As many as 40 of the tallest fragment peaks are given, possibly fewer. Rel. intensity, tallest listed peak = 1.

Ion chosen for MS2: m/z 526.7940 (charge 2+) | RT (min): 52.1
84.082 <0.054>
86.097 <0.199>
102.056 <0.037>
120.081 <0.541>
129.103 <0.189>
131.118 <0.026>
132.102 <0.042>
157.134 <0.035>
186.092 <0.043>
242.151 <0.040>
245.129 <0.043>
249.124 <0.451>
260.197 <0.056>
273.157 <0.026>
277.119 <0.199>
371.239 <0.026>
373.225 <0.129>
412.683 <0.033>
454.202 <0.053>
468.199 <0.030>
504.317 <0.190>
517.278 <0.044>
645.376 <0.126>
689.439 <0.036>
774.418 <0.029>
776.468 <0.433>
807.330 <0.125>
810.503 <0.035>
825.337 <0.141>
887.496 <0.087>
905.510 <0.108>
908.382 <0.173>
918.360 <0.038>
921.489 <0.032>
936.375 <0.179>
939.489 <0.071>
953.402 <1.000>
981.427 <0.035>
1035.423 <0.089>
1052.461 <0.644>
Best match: FESGKPFKI (firm, 99%)
Modifications: none
Elemental formula: C51H77N11O13
Calculated mass: 1051.5702 Da
Error: +3.1 ppm
Bond coverage: 6 of 8
Protein match: Galectin-3 (LGALS3, P17931)
What each peak is:
* 132.102 = y1+
* 260.197 = y2+
* 504.317 = y4+
* 689.439 = y6+
* 776.468 = y7+
* 905.510 = y8+
* 277.119 = b2+
* 921.489 = b8+
* 887.496 = y8-H2O+
* 249.124 = a2+
* 245.129 = int. PF
* 273.157 = int. SGK
* 373.225 = int. KPF
* 84.082 = imm K-NH3
* 86.097 = imm L/I
* 102.056 = imm E
* 120.081 = imm F

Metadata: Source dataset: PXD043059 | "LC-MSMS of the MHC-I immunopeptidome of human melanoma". Organism of origin: Homo sapiens. The sample: extract: MHC class I immunoprecipitated peptides. The peptides were not produced by a protease digestion step. Tandem mass spectra were obtained on orbitrap.